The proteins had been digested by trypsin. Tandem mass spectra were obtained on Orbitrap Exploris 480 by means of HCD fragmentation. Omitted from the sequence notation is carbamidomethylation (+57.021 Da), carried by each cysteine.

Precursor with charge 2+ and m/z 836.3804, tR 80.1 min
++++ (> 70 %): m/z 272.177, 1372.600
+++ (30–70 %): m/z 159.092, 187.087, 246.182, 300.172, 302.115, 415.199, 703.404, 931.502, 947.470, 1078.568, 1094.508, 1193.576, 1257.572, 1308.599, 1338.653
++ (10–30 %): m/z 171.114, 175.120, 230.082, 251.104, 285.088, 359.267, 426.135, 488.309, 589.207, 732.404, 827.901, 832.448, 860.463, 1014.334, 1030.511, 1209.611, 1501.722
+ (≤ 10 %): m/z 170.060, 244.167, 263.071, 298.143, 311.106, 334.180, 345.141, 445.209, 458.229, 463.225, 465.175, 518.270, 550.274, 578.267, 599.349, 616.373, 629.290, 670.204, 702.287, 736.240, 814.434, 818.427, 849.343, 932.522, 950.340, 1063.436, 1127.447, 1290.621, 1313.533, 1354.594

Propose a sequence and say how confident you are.
LWDYM(+15.99)DESQEIVK 0.99

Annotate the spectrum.
246.182  y2
359.267  y3
488.309  y4
616.373  y5
703.404  y6
832.448  y7
947.470  y8
1094.508  y9
1257.572  y10
629.290  y10(2+)
1372.600  y11
300.172  b2
415.199  b3
578.267  b4
814.434  y7-18
1030.511  y9-64
1193.576  y10-64
1308.599  y11-64
1354.594  y11-18
272.177  a2
263.071  internal M(+15.99)D
302.115  internal WD
311.106  internal YM(+15.99)
345.141  internal ESQ
426.135  internal DYM(+15.99)
458.229  internal SQEI
465.175  internal WDY
159.092  immonium W

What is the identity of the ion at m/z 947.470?
m/z 947.470, ion y8, the last 8 residues (DESQEIVK), charge 1+.

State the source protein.
BmLSP-T (BmLSP-T, Q75RW3), residues 88 to 100 (other genes whose proteins hold it: 1).

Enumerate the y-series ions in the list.
y2, y3, y4, y5, y6, y7, y8, y9, y10 and y11.